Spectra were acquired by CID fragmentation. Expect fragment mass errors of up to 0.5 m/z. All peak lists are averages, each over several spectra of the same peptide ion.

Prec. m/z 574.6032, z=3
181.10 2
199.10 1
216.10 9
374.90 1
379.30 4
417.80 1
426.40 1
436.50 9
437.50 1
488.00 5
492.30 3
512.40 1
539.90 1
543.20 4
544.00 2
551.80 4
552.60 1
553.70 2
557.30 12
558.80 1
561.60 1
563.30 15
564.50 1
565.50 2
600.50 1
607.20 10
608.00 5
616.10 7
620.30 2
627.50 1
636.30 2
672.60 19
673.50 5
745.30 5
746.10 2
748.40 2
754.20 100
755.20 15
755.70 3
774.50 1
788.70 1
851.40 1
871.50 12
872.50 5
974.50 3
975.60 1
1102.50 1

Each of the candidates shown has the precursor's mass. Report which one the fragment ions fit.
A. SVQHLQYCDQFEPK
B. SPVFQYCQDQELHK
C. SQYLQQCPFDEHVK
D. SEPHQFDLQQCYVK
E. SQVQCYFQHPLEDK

Choose C, SQYLQQCPFDEHVK. In terms of matched b and y ions, the counts are 2 for A, 3 for B, 19 for C, 3 for D and 4 for E.

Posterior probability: 0.99
Ion assignments:
- 216.10: b2
- 379.30: b3
- 436.50: y7 2+
- 488.00: y8 2+
- 492.30: b4
- 551.80: y9 2+
- 607.20: y10-H2O 2+ or y10-NH3 2+
- 616.10: y10 2+
- 672.60: y11 2+
- 754.20: y12 2+
- 851.40: b7
- 871.50: y7
- 872.50: y7 iso1
- 974.50: y8
- 975.60: y8 iso1
- 1102.50: y9